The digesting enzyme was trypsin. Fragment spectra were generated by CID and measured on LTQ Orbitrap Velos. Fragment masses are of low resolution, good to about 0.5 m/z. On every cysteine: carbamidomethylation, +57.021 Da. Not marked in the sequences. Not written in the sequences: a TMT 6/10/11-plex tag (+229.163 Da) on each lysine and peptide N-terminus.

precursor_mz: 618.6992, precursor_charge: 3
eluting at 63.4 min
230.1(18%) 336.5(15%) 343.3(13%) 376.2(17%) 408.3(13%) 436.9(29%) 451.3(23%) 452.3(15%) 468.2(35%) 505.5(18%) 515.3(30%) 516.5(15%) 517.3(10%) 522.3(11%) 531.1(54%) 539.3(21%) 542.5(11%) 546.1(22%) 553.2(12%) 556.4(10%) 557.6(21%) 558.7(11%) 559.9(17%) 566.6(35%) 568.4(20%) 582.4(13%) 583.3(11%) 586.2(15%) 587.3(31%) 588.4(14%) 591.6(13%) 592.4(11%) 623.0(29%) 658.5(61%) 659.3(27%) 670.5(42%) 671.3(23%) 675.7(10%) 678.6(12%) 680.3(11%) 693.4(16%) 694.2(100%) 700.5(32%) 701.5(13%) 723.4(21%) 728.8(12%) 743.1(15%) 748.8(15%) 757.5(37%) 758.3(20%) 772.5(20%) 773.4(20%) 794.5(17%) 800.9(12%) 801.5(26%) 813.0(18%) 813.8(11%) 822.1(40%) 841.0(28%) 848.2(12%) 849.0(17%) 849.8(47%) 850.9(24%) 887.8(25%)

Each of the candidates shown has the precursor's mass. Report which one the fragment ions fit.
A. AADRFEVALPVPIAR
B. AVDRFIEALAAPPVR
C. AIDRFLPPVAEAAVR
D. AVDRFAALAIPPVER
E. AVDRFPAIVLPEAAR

B
b and y ions matched in the spectrum: 3 for A, 15 for B, 3 for C, 6 for D and 6 for E.

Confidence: secure, 99%
Assigned peaks: y(4)-NH3+ (451.3), y(4)+ (468.2), b(3)+ (515.3), b(7)++ (531.1), y(5)+ (539.3), b(8)++ (566.6), b(9)++ (623.0), b(10)++ (658.5), y(12)++ (670.5), b(11)++ (694.2), y(7)+ (723.4), y(8)+ (794.5)